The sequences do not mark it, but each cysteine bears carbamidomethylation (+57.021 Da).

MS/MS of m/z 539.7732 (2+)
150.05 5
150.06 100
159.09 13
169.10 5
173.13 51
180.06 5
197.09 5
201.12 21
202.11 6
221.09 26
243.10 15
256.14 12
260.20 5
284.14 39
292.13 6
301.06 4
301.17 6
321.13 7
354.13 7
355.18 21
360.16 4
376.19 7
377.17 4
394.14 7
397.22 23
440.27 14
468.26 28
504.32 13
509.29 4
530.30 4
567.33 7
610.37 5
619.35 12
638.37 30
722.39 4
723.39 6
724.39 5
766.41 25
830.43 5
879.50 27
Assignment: APWIAVYGAM - almost certain
Elemental formula: C52H75N11O12S
Calculated mass: 1077.5317 Da
Mass error: +0.1 ppm
Matched intensity: 47%
Protein: HD-GYP domain-containing protein (B9G79_10215, A0A1Z3N8W7)
Protein positions: 291-300
Organism: Bdellovibrio bacteriovorus
Observed mass: 1077.532 Da
Termini: one end was not made by the enzyme
Residues the ladder does not order: A1-P2, A5-V6, Y7-G8
Assignments: y1+ 150.06 | imm. W 159.09 | b2+ 169.10 | y2+ 221.09 | internal YGA 292.13 | b3+ 355.18 | internal PWI 397.22 | a4+ 440.27 | b4+ 468.26 | internal PWIAV 567.33 | a6+ 610.37 | b6+ 638.37

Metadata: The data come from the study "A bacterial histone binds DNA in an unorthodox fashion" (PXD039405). Protein digestion was performed with trypsin. Fragmentation type: HCD.